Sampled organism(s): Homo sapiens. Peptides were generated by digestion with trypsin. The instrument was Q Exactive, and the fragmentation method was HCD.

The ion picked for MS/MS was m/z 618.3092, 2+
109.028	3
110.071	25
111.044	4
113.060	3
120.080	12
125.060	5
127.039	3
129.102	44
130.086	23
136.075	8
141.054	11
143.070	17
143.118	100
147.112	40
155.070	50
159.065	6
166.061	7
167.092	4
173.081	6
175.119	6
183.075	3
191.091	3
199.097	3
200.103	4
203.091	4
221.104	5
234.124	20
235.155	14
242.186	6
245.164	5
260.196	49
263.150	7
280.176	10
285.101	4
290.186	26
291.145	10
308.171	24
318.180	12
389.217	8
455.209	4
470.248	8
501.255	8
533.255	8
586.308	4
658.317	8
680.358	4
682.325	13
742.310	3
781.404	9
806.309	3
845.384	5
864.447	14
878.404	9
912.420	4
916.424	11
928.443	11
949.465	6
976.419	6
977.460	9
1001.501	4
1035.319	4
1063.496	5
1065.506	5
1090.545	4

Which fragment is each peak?
y1 +K at 147.112 | y2 +L at 260.196 | y6 at 680.358 | y7 +T at 781.404 | y8 +M(ox) at 928.443 | y9 +H at 1065.506 | y9²⁺ at 533.255 | b2 +(cam)-LH at 308.171 | b3 +M(ox) at 455.209 | b8 at 976.419 | y1-H2O at 129.102 | y1-NH3 at 130.086 | y2-H2O at 242.186 | y8-CH4SO at 864.447 | y9-CH4SO at 1001.501 | y9-CH4SO²⁺ at 501.255 | b8-CH4SO at 912.420 | a1 at 143.118 | a2 at 280.176 | p-CH4SO²⁺ at 586.308 | internal HM(ox) at 285.101 | imm H at 110.071 | imm F at 120.080

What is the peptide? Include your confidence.
(cam)-LHM(ox)TGTFDLK, strong, 85%

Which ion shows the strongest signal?
The m/z 143.118 peak is a1, meaning the first residue (L), charge 1+, minus CO.

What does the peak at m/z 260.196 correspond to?
You are looking at y2 at m/z 260.196, which corresponds to the last 2 residues (LK), charge 1+.

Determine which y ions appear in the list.
y1, y2, y6, y7, y8 and y9.